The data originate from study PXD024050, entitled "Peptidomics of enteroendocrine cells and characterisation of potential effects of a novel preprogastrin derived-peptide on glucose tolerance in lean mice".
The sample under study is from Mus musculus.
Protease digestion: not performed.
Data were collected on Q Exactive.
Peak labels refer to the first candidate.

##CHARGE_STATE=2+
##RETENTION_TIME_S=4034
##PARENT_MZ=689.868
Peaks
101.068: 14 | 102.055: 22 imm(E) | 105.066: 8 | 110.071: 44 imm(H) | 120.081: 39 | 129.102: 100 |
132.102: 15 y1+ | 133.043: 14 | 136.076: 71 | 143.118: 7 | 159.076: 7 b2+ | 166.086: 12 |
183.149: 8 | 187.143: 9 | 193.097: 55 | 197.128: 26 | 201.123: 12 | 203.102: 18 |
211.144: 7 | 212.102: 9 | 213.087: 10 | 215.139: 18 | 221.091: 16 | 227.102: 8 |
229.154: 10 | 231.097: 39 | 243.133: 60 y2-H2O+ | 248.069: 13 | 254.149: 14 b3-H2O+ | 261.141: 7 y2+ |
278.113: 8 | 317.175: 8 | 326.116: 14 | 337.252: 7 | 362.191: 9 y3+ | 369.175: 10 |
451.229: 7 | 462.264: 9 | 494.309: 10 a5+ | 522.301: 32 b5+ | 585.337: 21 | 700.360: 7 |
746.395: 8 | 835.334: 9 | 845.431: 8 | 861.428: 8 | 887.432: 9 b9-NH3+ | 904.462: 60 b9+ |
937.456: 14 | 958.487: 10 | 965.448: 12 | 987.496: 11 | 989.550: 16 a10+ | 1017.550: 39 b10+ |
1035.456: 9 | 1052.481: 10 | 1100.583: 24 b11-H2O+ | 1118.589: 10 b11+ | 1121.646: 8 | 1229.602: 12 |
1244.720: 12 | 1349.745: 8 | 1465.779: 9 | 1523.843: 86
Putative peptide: GTILHPNGNITEL
Confidence: 0.99
PTMs: none | Calculated mass: 1377.7252 Da | Bonds covered: 6 of 12 | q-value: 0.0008 | From protein: Staphylococcal nuclease domain-containing protein 1 (Snd1, Q78PY7) | Protein positions: 275-287 | Species: Mus musculus | Observed mass: 1377.721 Da | Order taken from the database: G1-T2, I3-H5, P6-N9